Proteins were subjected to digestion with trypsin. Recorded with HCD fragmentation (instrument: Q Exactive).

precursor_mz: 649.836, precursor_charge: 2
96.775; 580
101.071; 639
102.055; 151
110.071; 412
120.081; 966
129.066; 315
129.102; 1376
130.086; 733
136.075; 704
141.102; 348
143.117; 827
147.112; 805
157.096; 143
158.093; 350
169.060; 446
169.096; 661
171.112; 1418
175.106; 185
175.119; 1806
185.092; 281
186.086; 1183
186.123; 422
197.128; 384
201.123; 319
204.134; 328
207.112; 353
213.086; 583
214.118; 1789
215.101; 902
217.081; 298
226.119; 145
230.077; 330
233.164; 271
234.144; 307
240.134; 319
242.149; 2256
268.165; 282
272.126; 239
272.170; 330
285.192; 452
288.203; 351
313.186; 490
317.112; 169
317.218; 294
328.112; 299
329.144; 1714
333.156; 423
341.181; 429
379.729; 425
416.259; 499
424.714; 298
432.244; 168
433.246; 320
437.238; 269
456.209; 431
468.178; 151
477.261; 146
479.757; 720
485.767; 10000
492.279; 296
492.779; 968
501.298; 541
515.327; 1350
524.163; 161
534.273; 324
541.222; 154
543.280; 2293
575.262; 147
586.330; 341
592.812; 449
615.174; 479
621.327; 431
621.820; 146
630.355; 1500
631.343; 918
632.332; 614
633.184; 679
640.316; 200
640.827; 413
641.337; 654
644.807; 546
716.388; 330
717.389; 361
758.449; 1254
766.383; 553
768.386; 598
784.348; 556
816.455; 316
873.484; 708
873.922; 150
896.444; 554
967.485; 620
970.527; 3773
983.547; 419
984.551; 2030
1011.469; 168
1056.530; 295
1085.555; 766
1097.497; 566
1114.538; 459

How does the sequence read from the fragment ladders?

Precursor m/z 649.836, charge 2+, neutral mass 1297.657 Da.

y-ion ladder, read starting at the C-terminus, from H2O plus a proton (19.018):
y1 175.119: +156.101 = R
y2 288.203: +113.084 = L/I
y3 416.259: +128.056 = Q
y4 515.327: +99.068 = V
y5 630.355: +115.028 = D
y6 758.449: +128.094 = K
y7 873.484: +115.035 = D
y8 970.527: +97.043 = P
y9 1085.555: +115.028 = D
Subtracting the last y ion from MH+: 213.11 = a gap that may be G + R, or N + V (this step gives no order)

Take a proton (1.007) as the start and read the b series from the N-terminus:
b ion 214.118: +213.111 = a gap that may be G + R, or N + V (this step gives no order)
b ion 329.144: +115.026 = D
b ion 541.222: +212.078 = a gap that may be D + P (this step gives no order)
b ion 784.348: +243.126 = a gap that may be D + K, or R + S (this step gives no order)
b ion 1011.469: +227.121 = a gap that may be A + R, or L/I + N, or Q + V (this step gives no order)
Whole peptide (MH+, less water) minus the last b ion: 269.19 = a gap that may be L/I + R (this step gives no order)

Putting the steps together: <213.111>DPDKDVQLR. This is not a full sequence. Leu and Ile weigh the same, so both are written L.

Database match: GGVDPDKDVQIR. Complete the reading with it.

213.111 = GGV (calculated 213.111)
Total: 1297.663 Da calculated, 1297.657 Da from the precursor.

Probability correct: 99%
What each peak is:
101.07  immonium Q
129.10  internal GV-CO
157.10  internal GV
158.09  y1-NH3
175.12  y1
185.09  internal DP-CO
186.12  a3
213.09  internal DP
214.12  b3
215.10  internal VD
242.15  internal QI
288.20  y2
328.11  internal DPD
329.14  b4
341.18  internal PDK
379.73  y6++
416.26  y3
437.24  y7++
456.21  internal DPDK
485.77  y8++
515.33  y4
534.27  y9-H2O++
541.22  b6
543.28  y9++
592.81  y10++
621.33  y11++
630.36  y5
640.83  parent-H2O++
758.45  y6
784.35  b8
873.48  y7
970.53  y8
1011.47  b10
1085.56  y9